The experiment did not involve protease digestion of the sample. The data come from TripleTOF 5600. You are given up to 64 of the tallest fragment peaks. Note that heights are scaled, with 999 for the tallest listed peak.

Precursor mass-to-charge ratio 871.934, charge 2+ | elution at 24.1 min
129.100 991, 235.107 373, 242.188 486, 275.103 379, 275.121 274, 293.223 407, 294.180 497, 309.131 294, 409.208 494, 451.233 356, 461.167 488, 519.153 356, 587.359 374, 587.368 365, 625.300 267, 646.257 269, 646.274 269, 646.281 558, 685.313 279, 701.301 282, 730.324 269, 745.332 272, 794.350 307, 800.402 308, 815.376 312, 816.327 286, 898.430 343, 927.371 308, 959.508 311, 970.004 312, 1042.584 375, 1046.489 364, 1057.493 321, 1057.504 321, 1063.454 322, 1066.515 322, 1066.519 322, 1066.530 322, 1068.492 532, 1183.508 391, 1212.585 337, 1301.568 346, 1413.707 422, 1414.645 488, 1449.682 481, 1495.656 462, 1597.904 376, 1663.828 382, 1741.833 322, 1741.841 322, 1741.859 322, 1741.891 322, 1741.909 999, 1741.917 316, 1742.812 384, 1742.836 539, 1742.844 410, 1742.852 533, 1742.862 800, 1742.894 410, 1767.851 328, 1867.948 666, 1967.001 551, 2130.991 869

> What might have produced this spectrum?
1) IKSLEDLQDEYDFK (0.99)

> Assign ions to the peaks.
129.100 (y1-H2O), 242.188 (b2), 294.180 (y2), 409.208 (y3), 701.301 (y5), 815.376 (y13(2+)), 816.327 (y6), 927.371 (y7-NH3), 1057.493 (y8), 1301.568 (y10), 1414.645 (y11), 1449.682 (b12), 1742.852 (p)

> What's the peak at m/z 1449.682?
Assignment for m/z 1449.682: b12, i.e. the first 12 residues (IKSLEDLQDEYD), charge 1+.

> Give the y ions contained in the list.
y2, y3, y5, y6, y8, y10, y11 and y13.